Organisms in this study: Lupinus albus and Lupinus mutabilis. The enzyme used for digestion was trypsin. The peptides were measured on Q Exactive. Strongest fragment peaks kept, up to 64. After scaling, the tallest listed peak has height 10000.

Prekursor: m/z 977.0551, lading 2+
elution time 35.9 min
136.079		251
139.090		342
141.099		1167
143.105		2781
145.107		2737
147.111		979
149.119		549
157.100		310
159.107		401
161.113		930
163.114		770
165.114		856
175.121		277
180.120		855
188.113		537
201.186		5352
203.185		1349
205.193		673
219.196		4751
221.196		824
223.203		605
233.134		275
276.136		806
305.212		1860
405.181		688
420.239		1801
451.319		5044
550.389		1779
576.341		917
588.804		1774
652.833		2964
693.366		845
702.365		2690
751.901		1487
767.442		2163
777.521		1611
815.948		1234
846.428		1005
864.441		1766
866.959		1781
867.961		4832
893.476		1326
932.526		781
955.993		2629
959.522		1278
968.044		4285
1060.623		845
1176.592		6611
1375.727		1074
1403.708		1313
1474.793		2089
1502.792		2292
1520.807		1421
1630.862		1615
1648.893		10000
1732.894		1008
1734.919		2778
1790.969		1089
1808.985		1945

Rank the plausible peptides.
(itraq8)-DRGPYPADQVVK(itraq8), 0.99

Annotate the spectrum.
whole tag 305.212, b1 420.239, y1 451.319, y2 550.389, b2 576.341, b8(2+) 588.804, b9(2+) 652.833, b10-18(2+) 693.366, b10(2+) 702.365, b11(2+) 751.901, y11(2+) 767.442, y4 777.521, b5 893.476, parent-18(2+) 968.044, y7 1060.623, b8 1176.592, a10 1375.727, b10 1403.708, a11 1474.793, b11 1502.792